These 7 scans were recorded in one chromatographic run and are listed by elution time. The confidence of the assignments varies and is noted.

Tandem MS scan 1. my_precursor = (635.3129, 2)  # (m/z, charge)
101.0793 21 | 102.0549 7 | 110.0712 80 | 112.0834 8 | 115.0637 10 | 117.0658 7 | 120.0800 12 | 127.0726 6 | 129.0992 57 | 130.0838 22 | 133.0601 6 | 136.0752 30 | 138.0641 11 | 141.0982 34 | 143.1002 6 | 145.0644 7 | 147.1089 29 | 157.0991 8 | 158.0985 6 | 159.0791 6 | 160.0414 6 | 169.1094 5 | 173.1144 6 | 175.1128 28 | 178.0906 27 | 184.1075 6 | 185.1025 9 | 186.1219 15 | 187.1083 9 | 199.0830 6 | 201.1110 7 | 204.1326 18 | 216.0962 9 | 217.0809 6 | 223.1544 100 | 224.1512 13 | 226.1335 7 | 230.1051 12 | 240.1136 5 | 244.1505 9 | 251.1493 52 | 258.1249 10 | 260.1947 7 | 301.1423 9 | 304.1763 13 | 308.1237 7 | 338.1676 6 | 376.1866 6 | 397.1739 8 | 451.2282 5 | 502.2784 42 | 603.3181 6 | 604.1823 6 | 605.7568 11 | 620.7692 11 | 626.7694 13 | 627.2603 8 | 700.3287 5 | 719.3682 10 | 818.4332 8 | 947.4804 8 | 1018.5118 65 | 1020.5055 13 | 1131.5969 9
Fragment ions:
m/z 260.1947: y(2)
m/z 700.3287: b(6)
m/z 130.0838: y(1)-17
m/z 1020.5055: y(9)-64
m/z 136.0752: Y immonium
Possible identities:
#1 K(+57.02)DVDNAYM(+15.99)IK (outside chance, 10%)
#2 KD(+57.02)VDNAYM(+15.99)IK (outside chance, 10%)
#3 KDVD(+57.02)NAYM(+15.99)IK (outside chance, 5%)
The peaks do not settle the modification site.

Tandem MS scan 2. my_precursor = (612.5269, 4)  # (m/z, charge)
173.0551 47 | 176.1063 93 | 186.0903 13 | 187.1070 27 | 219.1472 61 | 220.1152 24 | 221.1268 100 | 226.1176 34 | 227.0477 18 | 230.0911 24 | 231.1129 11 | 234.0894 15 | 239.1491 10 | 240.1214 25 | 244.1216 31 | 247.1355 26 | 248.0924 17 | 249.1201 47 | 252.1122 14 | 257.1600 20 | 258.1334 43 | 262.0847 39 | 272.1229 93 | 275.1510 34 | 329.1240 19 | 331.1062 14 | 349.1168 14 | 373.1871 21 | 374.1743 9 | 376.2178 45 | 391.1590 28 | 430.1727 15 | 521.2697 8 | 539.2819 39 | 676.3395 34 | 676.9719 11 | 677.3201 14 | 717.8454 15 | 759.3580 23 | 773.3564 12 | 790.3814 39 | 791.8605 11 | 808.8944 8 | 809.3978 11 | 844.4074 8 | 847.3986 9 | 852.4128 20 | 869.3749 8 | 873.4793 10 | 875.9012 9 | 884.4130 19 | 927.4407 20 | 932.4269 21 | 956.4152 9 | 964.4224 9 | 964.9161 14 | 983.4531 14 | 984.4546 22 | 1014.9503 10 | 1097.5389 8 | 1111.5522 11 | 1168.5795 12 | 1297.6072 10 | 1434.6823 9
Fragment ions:
m/z 376.2178: y(3)
m/z 539.2819: y(4)
m/z 676.3395: y(5)
m/z 226.1176: y(5)^3+
m/z 790.3814: y(6)
m/z 984.4546: y(7)
m/z 1097.5389: y(8)
m/z 1168.5795: y(9)
m/z 1434.6823: y(11)
m/z 717.8454: y(11)^2+
m/z 884.4130: y(14)^2+
m/z 964.4224: y(15)^2+
m/z 1014.9503: y(16)^2+
m/z 676.9719: y(16)^3+
m/z 173.0551: b(2)
m/z 272.1229: b(3)
m/z 257.1600: y(2)-18
m/z 521.2697: y(4)-18
m/z 773.3564: y(6)-17
m/z 852.4128: y(14)-64^2+
m/z 875.9012: y(14)-17^2+
m/z 932.4269: y(15)-64^2+
m/z 331.1062: int(TC(+57.02)S-18)
m/z 349.1168: int(TC(+57.02)S)
m/z 964.9161: y(15)^2+ isotope
Possible identities:
#1 GDVFTC(+57.02)SVM(+15.99)HEALH(+57.02)NHYTQK (uncertain, 55%)
#2 GDVFTC(+57.02)SVM(+15.99)HE(+57.02)ALHNHYTQK (outside chance, 10%)
#3 GDVFTC(+57.02)SVM(+15.99)H(+57.02)EALHNHYTQK (outside chance, 5%)
The peaks do not settle the modification site.

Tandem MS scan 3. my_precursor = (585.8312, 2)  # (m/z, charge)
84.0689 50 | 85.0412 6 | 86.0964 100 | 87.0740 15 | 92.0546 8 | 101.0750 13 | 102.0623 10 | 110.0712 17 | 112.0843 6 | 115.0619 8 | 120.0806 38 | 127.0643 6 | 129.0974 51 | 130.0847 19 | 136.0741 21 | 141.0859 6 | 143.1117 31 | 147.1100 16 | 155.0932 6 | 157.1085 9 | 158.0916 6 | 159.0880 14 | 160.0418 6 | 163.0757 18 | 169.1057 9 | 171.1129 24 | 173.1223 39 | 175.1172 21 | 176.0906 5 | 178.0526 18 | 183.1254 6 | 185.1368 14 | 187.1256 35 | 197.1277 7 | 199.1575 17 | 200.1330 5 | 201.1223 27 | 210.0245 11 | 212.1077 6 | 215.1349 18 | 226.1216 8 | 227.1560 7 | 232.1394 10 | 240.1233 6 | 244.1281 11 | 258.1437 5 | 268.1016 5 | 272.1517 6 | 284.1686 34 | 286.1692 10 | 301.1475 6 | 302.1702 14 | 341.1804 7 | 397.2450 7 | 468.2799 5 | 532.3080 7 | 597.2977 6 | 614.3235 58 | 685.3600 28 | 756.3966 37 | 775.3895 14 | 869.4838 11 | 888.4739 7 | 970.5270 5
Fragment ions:
m/z 175.1172: y(1)
m/z 614.3235: y(5)
m/z 685.3600: y(6)
m/z 756.3966: y(7)
m/z 869.4838: y(8)
m/z 970.5270: y(9)
m/z 201.1223: b(2)
m/z 302.1702: b(3)
m/z 157.1085: y(1)-18
m/z 158.0916: y(1)-17
m/z 597.2977: y(5)-17
m/z 397.2450: b(4)-18
m/z 468.2799: b(5)-18
m/z 86.0964: L/I immonium
Possible identities:
#1 SLTLAAPGE(+57.02)VR (favoured, 70%)

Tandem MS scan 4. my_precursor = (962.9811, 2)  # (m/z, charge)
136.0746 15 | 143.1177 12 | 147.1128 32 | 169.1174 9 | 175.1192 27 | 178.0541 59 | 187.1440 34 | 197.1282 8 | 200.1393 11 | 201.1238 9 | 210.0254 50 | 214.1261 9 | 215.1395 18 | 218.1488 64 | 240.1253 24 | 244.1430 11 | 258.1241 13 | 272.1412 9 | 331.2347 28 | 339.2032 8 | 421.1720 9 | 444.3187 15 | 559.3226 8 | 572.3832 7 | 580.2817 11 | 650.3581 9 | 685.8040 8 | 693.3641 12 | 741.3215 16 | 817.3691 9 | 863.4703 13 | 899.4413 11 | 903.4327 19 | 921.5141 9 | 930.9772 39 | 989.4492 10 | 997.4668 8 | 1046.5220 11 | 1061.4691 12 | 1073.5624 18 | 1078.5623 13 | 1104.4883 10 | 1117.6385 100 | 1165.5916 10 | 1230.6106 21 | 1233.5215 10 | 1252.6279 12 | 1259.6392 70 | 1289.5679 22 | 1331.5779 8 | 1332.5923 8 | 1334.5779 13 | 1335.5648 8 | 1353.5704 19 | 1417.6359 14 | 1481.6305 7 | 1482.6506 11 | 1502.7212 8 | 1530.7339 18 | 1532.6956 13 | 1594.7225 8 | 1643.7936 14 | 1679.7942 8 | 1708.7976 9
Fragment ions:
m/z 147.1128: y(1)
m/z 218.1488: y(2)
m/z 331.2347: y(3)
m/z 444.3187: y(4)
m/z 572.3832: y(5)
m/z 215.1395: b(2)
m/z 1061.4691: b(8)
m/z 1353.5704: b(10)
m/z 1481.6305: b(11)
m/z 741.3215: b(11)^2+
m/z 1594.7225: b(12)
m/z 200.1393: y(2)-18
m/z 201.1238: y(2)-17
m/z 197.1282: b(2)-18
m/z 997.4668: b(8)-64
m/z 1335.5648: b(10)-18
m/z 1417.6359: b(11)-64
m/z 187.1440: a(2)
m/z 930.9772: precursor-64^2+
m/z 421.1720: int(YEQ)
m/z 136.0746: Y immonium
Possible identities:
#1 TLNDM(+15.99)RQE(+57.02)YEQLIAK (outside chance, 35%)
#2 TLND(+57.02)M(+15.99)RQEYEQLIAK (outside chance, 30%)
#3 TLNDM(+15.99)RQEYE(+57.02)QLIAK (outside chance, 5%)
The peaks do not settle the modification site.

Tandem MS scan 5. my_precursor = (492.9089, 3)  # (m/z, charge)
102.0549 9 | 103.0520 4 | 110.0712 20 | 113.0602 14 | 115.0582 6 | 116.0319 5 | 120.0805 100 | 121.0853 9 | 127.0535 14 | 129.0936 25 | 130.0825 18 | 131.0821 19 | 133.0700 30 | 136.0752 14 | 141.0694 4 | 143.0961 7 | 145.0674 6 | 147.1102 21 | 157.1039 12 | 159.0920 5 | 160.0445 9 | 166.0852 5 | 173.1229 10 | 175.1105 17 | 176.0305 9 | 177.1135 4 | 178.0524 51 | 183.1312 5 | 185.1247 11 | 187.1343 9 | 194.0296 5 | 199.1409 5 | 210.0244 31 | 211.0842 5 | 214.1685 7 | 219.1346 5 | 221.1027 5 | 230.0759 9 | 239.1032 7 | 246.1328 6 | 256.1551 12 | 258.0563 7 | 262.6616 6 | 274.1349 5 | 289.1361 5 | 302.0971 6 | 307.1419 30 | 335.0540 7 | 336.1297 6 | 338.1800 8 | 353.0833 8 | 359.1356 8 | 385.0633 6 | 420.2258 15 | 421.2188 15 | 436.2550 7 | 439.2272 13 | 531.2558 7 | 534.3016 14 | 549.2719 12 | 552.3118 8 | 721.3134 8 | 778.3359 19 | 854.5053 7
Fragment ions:
m/z 147.1102: y(1)
m/z 307.1419: y(2)
m/z 420.2258: y(3)
m/z 549.2719: y(4)
m/z 721.3134: y(5)
m/z 778.3359: y(6)
m/z 338.1800: b(3)
m/z 439.2272: b(4)
m/z 552.3118: b(5)
m/z 531.2558: y(4)-18
m/z 421.2188: b(4)-18
m/z 534.3016: b(5)-18
m/z 102.0549: E immonium
m/z 110.0712: H immonium
m/z 120.0805: F immonium
m/z 121.0853: F immonium isotope
Possible identities:
#1 SLHTLFGD(+57.02)ELC(+57.02)K (favoured, 70%)

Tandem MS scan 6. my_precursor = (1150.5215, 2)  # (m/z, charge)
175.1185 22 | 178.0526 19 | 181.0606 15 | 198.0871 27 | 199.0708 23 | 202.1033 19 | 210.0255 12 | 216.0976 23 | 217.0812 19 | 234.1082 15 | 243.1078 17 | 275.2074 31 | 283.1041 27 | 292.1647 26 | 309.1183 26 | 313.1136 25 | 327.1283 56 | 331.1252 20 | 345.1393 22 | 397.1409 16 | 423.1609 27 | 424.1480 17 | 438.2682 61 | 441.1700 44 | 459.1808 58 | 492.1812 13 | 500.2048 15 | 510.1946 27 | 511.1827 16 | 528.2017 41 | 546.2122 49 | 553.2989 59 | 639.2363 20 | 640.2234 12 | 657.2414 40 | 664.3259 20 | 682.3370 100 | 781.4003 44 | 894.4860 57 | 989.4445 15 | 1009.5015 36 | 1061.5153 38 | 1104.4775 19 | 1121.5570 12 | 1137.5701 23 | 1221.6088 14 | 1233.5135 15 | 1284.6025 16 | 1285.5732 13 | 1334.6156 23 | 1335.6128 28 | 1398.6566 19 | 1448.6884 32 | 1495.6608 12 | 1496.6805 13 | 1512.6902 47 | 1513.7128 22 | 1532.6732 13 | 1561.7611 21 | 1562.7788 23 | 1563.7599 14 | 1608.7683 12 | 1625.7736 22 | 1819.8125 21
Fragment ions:
m/z 275.2074: y(2)
m/z 438.2682: y(3)
m/z 553.2989: y(4)
m/z 682.3370: y(5)
m/z 781.4003: y(6)
m/z 894.4860: y(7)
m/z 1009.5015: y(8)
m/z 1137.5701: y(9)
m/z 1284.6025: y(10)
m/z 1398.6566: y(11)
m/z 1512.6902: y(12)
m/z 1625.7736: y(13)
m/z 217.0812: b(2)
m/z 345.1393: b(3)
m/z 459.1808: b(4)
m/z 546.2122: b(5)
m/z 664.3259: y(5)-18
m/z 1448.6884: y(12)-64
m/z 1495.6608: y(12)-17
m/z 1608.7683: y(13)-17
m/z 199.0708: b(2)-18
m/z 327.1283: b(3)-18
m/z 441.1700: b(4)-18
m/z 528.2017: b(5)-18
m/z 657.2414: b(6)-18
m/z 198.0871: int(SQ-18)
m/z 216.0976: int(SQ)
m/z 243.1078: int(QN)
m/z 292.1647: int(YK)
m/z 313.1136: int(NSE-18)
m/z 331.1252: int(NSE)
Possible identities:
#1 (+27.99)-TSQNSELNNM(+15.99)QDLVEDYKK (probable, 90%)

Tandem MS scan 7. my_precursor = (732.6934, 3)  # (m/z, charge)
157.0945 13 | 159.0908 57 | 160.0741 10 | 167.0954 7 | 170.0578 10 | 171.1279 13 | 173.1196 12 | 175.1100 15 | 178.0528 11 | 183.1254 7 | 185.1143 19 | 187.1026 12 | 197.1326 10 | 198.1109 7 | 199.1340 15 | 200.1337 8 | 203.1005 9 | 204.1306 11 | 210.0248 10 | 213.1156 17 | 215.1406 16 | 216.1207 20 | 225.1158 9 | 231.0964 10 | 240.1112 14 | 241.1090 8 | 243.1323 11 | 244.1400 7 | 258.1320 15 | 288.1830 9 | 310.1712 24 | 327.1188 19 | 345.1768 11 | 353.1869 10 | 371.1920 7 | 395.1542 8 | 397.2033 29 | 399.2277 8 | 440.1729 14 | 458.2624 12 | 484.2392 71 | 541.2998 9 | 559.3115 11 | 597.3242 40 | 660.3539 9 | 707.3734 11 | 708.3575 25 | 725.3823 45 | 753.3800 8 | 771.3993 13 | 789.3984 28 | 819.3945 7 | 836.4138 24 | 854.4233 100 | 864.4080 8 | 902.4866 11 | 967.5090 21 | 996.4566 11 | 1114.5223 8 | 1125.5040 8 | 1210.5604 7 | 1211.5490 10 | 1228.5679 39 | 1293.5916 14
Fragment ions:
m/z 345.1768: b(3)
m/z 458.2624: b(4)
m/z 559.3115: b(5)
m/z 660.3539: b(6)
m/z 789.3984: b(7)
m/z 902.4866: b(8)
m/z 541.2998: b(5)-18
m/z 771.3993: b(7)-18
Possible identities:
#1 SKELTTEIDSNIEQM(+15.99)SSHK selected as M+3 (uncertain, 55%)

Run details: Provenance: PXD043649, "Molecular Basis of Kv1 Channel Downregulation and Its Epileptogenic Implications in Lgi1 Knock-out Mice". Sample: Mus musculus. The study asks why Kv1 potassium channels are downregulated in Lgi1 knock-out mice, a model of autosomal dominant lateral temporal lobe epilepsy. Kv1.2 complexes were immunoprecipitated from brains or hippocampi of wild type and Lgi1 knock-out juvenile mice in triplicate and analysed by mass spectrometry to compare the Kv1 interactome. The sample: extract: anti-Kv1.2 immunoprecipitate (CHAPS-solubilised). Protein cleavage by trypsin. The data come from Q Exactive.